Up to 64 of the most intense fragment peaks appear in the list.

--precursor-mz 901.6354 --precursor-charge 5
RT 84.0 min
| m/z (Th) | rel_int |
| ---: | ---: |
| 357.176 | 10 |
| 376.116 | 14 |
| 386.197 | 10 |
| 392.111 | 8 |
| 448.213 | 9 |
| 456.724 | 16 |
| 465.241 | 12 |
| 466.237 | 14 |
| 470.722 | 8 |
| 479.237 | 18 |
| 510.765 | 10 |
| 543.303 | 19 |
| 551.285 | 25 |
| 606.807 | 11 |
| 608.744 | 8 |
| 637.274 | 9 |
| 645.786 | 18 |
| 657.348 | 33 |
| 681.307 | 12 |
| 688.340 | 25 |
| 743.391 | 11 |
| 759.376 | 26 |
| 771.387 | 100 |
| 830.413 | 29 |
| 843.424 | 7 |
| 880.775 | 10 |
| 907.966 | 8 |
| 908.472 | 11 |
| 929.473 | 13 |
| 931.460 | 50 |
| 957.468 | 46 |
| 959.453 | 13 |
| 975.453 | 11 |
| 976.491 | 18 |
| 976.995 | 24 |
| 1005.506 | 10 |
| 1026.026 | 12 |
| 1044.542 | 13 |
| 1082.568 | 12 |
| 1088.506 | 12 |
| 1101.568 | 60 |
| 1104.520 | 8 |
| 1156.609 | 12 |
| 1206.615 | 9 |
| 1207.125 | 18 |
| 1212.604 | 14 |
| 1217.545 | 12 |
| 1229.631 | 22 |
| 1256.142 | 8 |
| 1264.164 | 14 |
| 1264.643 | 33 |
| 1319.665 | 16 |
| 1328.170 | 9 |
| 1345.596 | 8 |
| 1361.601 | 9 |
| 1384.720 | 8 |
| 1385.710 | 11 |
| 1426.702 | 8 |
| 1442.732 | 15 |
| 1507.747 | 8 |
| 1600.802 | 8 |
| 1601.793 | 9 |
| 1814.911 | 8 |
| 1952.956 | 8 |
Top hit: RAAPFNNWM(+15.99)EGAMEDLQDTFIVHTIEEIQGLTAAHEQFK
Estimated confidence: moderate, 75%
Alternative assignments: RAAPFNNWMEGAM(+15.99)EDLQDTFIVHTIEEIQGLTAAHEQFK (very low, 25%)
The fragments leave the site open.
Measured neutral mass: 4503.141 Da
Fragment annotation (top candidate):
357.176 internal-DLQ
376.116 internal-MED
386.197 b7(2+)
466.237 y8(2+)
470.722 b8-NH3(2+)
479.237 b8(2+)
543.303 b5
551.285 y4
606.807 y11-NH3(2+)
637.274 b11-NH3(2+)
645.786 b11(2+)
657.348 b6
681.307 b12(2+)
688.340 y5
743.391 a7
759.376 y6
771.387 b7
830.413 y7
907.966 y16(2+)
908.472 y16(2+)+i
929.473 a8
931.460 y8
957.468 b8
976.491 y17(2+)
976.995 y17(2+)+i
1026.026 y18(2+)
1044.542 y9
1082.568 y19(2+)
1101.568 y10
1206.615 y21(2+)
1207.125 y21(2+)+i
1212.604 y11-NH3
1229.631 y11
1319.665 y23-NH3(2+)
1328.170 y23(2+)
1345.596 b23(2+)
1361.601 b12
1384.720 y24(2+)
1600.802 y14
1601.793 y14+i
1814.911 y16

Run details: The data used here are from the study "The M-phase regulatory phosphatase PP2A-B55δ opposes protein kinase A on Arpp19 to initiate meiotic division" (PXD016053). Biological source: Xenopus laevis. Protein cleavage by trypsin. The instrument in this experiment was Q Exactive Plus.